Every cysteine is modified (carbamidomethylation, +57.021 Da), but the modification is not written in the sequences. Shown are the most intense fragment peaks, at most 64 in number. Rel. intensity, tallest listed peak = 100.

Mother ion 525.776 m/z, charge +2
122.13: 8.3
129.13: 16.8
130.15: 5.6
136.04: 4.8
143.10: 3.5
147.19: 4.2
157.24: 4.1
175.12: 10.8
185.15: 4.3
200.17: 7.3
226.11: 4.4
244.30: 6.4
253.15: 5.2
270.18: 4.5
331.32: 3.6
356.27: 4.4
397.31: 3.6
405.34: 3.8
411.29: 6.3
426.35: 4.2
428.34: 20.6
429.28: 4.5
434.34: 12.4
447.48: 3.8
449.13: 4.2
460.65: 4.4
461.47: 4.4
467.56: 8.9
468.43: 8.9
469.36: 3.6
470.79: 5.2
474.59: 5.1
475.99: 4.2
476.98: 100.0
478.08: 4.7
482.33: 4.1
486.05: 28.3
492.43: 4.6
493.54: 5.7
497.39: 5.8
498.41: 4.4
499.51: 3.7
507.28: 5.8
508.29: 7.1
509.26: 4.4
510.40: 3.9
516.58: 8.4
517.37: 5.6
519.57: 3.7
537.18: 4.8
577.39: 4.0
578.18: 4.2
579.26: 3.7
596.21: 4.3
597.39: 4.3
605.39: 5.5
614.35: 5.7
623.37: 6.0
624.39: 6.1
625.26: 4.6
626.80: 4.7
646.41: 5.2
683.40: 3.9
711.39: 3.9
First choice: LRS[+79.9663]SVPGVR 85%; LRSS[+79.9663]VPGVR 10%
Elemental formula: C41H76N15O15P; Calculated monoisotopic mass: 1049.5383 Da; Explained intensity: 40%; Organism: Homo sapiens; Order not shown by the fragments: L1-R2, S4-V5, G7-V8
Assigned peaks under the best match:
175.12: y1
253.15: b2-NH3
270.18: b2
331.32: y3
426.35: b4-H3PO4
428.34: y4
429.28: y4 isotope
476.98: parent-H3PO4^2
507.28: b4-NH3
516.58: parent-H2O^2
605.39: b5-H2O
614.35: y6
623.37: b5
683.40: y7-H3PO4

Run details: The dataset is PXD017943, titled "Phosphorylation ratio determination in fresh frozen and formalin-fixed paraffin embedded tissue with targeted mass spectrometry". The sample material stems from Homo sapiens. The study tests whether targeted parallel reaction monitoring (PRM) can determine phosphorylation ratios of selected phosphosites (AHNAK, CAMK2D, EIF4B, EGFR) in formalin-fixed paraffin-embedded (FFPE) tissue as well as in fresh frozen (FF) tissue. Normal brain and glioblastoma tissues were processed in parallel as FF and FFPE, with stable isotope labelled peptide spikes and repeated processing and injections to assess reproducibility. Conditions of this sample: material: formalin-fixed paraffin-embedded brain tissue; clinical group: normal brain. Acquired on Orbitrap Fusion Lumos. Low-resolution MS/MS; allow 0.5 m/z on fragment masses.